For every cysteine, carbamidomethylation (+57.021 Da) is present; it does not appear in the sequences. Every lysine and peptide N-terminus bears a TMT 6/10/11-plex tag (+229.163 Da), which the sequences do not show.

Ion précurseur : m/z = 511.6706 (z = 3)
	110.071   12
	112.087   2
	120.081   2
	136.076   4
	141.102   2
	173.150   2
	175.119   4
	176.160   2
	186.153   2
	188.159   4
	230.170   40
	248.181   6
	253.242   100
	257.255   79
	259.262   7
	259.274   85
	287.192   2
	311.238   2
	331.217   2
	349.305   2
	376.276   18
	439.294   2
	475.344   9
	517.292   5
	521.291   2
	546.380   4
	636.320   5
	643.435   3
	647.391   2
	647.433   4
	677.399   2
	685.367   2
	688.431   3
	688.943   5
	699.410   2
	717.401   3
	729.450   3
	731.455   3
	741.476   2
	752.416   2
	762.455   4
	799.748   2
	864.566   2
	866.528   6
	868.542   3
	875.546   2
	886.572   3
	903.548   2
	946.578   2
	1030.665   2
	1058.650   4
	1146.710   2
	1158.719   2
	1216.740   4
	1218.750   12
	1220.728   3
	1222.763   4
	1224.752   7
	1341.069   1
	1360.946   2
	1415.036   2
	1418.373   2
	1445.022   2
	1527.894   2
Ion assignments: 376.276 -> y1 +K, 475.344 -> y2 +V, 546.380 -> y3 +A, 647.433 -> y4 +T, 762.455 -> y5 +D, 875.546 -> y6 +L, 946.578 -> y7 +A, 886.572 -> b4, 1058.650 -> b6 +TA, 1030.665 -> a6, 230.170 -> tag ion
Interpretation: KALDTAVK - 0.90
Modified residues: only the fixed ones
Elemental formula: C61[13C]12H128N13[15N]3O18
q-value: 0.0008
From protein: Telomerase protein component 1 (MGAL_10B058065, A0A8B6GUY8)
Species: Mytilus galloprovincialis
Neutral mass: 1531.990 Da
Order not shown by the fragments: none

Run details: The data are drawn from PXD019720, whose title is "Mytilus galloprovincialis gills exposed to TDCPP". The sample was obtained from Mytilus galloprovincialis. Sample details: run type: fraction series; material: gills; mixed conditions: control, solvent control (acetone) and TDCPP 10 µg/L at 7 and 28 days; extract: high pH reversed-phase peptide fraction; fraction: fraction 6. Protease for the digest: trypsin. The instrument in this experiment was LTQ Orbitrap Elite.